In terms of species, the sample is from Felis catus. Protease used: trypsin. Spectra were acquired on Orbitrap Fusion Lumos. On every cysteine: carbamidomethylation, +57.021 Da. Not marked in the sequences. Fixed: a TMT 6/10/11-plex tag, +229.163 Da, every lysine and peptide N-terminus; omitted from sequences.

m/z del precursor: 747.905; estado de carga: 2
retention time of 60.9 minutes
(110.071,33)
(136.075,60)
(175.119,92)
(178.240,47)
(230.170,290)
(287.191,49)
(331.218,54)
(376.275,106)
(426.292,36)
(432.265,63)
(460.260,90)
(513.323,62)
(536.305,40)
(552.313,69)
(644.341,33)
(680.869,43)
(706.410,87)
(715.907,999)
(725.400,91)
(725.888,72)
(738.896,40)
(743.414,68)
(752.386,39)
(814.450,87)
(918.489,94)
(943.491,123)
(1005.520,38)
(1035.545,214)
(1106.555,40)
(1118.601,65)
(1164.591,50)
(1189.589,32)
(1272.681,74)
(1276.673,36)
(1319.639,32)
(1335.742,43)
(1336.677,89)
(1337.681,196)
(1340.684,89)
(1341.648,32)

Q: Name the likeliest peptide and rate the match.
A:
1. TEPSVAEYTIR | 99%

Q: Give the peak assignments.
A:
ion	m/z
imm(Y)	136.075
y1	175.119
whole tag	230.170
b1	331.218
a2	432.265
b2	460.260
y4	552.313
b4	644.341
b5-18	725.400
parent-18^2	738.896
b5	743.414
y6	752.386
b6	814.450
b7	943.491
y9	1035.545
b8	1106.555
y10	1164.591
b9-18	1189.589

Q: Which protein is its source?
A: DnaJ homolog subfamily C member 3 (DNAJC3, A0ABI7Y6E4), residues 297 to 307.

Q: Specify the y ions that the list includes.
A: y1, y4, y6, y9 and y10.